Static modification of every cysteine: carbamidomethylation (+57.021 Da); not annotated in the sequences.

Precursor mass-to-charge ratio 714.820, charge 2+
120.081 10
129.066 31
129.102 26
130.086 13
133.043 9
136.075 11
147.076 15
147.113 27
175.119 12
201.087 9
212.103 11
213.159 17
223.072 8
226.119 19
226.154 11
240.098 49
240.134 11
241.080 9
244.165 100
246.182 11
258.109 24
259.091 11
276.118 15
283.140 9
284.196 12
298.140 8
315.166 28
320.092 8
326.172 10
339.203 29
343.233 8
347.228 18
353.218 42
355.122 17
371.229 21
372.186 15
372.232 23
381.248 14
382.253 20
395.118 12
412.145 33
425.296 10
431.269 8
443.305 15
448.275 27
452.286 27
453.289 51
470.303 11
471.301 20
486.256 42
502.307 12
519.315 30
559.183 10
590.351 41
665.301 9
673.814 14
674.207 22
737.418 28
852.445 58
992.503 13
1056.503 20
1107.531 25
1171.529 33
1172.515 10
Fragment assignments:
- 120.081: imm. F
- 129.102: y1-18
- 130.086: y1-17
- 147.113: y1
- 240.098: b2-18
- 241.080: b2-17
- 246.182: y2
- 258.109: b2
- 320.092: internal DGM[Oxidation]
- 347.228: y3
- 355.122: b3-18
- 412.145: b4-18
- 448.275: y4
- 519.315: y5
- 559.183: b5-18
- 590.351: y6
- 674.207: b6-18
- 737.418: y7
- 852.445: y8
- 992.503: y10-64
- 1056.503: y10
- 1107.531: y11-64
- 1171.529: y11
Likeliest peptide: EQDGM[Oxidation]DFAATTVK - near certain, 99%
PTMs: oxidation on M5
Monoisotopic mass: 1427.6239 Da
Measured neutral mass: 1427.625 Da
Residues whose order the peaks leave open: E1-Q2, G4-M5

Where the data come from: The digesting enzyme was trypsin. Tandem mass spectra were obtained by HCD.